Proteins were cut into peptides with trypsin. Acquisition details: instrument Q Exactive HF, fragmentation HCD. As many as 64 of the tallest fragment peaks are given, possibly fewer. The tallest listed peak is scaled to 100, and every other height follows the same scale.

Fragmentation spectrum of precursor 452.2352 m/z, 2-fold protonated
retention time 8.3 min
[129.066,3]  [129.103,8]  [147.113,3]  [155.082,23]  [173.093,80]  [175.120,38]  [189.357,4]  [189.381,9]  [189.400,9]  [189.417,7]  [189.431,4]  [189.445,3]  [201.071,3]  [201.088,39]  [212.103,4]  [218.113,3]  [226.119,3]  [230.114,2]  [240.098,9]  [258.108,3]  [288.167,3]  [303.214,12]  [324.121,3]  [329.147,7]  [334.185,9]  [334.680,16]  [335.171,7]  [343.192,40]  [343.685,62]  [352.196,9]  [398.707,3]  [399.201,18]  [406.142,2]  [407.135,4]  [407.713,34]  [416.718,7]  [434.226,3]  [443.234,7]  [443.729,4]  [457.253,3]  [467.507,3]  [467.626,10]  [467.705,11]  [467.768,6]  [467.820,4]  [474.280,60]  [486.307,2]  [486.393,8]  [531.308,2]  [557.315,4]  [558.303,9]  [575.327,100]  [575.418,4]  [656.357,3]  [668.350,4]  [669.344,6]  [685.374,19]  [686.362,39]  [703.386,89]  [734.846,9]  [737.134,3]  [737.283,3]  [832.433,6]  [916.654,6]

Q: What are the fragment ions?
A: 173.093: a2 | 175.120: y1 | 201.088: b2 | 212.103: internal-QT-H2O | 230.114: internal-QT | 240.098: internal-EQ-H2O | 258.108: internal-EQ | 288.167: y5++ | 303.214: y2 | 329.147: b3 | 343.192: y6-H2O++ | 343.685: y6-NH3++ | 352.196: y6++ | 407.713: y7-H2O++ | 416.718: y7++ | 443.234: parent-H2O++ | 443.729: parent-NH3++ | 457.253: y4-NH3 | 474.280: y4 | 557.315: y5-H2O | 558.303: y5-NH3 | 575.327: y5 | 685.374: y6-H2O | 686.362: y6-NH3 | 703.386: y6 | 832.433: y7

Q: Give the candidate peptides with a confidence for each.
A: AEQTGNKR
Estimated confidence: 99%

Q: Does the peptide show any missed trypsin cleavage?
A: Yes, 1: after K7.

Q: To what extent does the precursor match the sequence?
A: The expected m/z is 452.2358, making the error -1.3 ppm.

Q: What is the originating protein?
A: Telomere-associated protein RIF1 (RIF1, Q5UIP0), residues 1294 to 1301.